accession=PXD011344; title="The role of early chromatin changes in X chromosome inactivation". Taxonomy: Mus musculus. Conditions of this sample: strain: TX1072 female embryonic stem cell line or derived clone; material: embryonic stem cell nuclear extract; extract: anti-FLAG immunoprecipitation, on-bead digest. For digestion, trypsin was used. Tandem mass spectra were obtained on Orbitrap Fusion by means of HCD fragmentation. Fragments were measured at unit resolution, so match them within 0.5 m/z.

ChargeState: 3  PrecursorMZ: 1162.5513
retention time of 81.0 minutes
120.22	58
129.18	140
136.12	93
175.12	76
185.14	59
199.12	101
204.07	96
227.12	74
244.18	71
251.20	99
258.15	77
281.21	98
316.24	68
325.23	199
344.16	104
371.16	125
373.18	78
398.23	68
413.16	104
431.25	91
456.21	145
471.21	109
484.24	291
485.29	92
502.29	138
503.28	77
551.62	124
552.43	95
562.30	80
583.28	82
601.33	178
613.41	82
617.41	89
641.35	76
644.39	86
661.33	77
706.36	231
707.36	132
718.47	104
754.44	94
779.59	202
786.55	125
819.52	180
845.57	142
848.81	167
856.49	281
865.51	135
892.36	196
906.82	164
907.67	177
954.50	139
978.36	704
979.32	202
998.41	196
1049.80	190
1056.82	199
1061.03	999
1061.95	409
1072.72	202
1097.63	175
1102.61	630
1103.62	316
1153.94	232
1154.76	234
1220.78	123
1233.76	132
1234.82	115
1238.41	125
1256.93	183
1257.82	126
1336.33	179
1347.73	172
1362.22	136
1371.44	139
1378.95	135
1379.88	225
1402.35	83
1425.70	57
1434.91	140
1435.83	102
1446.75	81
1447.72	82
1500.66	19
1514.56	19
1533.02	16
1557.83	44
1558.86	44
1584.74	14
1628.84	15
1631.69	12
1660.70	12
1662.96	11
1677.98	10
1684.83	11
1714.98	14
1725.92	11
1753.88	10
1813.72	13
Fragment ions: 175.12 is y1, 562.30 is y5, 325.23 is y6²⁺, 706.36 is y7, 819.52 is y8, 1102.61 is y10, 1233.76 is y11, 617.41 is y11²⁺, 1347.73 is y12, 1557.83 is y14, 779.59 is y14²⁺, 906.82 is y17²⁺, 1256.93 is y23²⁺, 344.16 is b3, 431.25 is b4, 502.29 is b5, 601.33 is b6, 786.55 is b8, 413.16 is b4-H2O, 484.24 is b5-H2O, 583.28 is b6-H2O, 856.49 is b9-NH3, 1061.03 is b21-H2O²⁺, 136.12 is imm. Y, 485.29 is b5-H2O iso1, 707.36 is y7 iso1, 1103.62 is y10 iso1, 1234.82 is y11 iso1, 1558.86 is y14 iso1
Proposed peptide: DDLSAVQGSTPYTHSNPGTPINMPWLGSTQTGR (confidence 0.99)
Theoretical neutral mass: 3484.6317 Da; Intensity explained: 41%; Bond coverage: 16 of 32; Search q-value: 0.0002; Protein's organism: Mus musculus; Neutral mass: 3484.632 Da; Stretches of unproven order: D1-L3, Q7-G8, S9-T10, P11-N16, P17-T19, P20-I21, P24-W25, T29-G32